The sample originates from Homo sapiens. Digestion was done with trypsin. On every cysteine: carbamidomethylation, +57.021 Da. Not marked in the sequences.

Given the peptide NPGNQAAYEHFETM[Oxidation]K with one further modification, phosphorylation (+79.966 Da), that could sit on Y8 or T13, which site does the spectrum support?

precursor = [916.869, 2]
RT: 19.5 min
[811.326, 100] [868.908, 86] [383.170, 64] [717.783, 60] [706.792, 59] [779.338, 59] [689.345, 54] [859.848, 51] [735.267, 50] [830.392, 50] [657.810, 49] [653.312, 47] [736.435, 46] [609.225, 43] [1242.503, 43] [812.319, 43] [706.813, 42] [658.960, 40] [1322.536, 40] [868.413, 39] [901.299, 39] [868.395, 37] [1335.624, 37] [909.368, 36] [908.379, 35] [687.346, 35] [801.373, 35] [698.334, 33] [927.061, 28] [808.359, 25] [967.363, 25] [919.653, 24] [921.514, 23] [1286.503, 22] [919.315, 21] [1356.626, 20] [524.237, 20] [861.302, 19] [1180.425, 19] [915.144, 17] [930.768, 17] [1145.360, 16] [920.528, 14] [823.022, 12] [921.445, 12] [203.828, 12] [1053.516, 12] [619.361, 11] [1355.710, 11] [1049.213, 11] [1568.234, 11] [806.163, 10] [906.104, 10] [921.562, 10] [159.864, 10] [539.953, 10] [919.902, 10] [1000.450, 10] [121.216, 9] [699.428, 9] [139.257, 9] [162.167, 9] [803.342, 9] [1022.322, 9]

The location is Y8: NPGNQAAY[Phospho]EHFETM[Oxidation]K. y4 at 524.237 and y6 at 808.359: consistent with Y8, not with T13.

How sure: 99%
Explained peaks:
524.237: y4
808.359: y6
1180.425: y8
1322.536: y10
811.326: y13(2+)
859.848: y14(2+)
383.170: b4
653.312: b7